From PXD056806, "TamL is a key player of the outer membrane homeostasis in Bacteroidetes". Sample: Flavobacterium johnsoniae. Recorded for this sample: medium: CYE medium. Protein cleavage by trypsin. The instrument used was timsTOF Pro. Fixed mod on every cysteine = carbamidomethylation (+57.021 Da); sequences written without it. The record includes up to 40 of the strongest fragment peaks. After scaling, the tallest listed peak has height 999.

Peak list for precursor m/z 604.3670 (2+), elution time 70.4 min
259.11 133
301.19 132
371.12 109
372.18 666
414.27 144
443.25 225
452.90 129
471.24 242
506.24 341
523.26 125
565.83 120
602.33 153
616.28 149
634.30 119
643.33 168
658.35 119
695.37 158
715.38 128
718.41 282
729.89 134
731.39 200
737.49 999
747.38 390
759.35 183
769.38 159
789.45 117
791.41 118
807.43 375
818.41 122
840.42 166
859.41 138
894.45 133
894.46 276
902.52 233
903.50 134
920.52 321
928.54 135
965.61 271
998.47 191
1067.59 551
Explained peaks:
301.19 → y3 +PGK
414.27 → y4 +L
737.49 → y7 +PLI
965.61 → y9 +EV
372.18 → b3 +IEE
471.24 → b4 +V
443.25 → a4
First choice: IEEVPLILPGK
Confidence: 0.99
Not ruled out: none
PTMs: none | Elemental formula: C57H98N12O16 | Precursor mass error: -2.4 ppm | Share of listed intensity explained: 30% | Backbone bonds with an ion: 5 of 10 | Source protein: LysR family transcriptional regulator, cyn operon transcriptional activator (SAMN05444388_101667, A0A1M5H272) | Location: 186-196 | Species: Flavobacterium johnsoniae | Observed mass: 1206.719 Da | Order taken from the database: I1-E2, P5-I7, P9-K11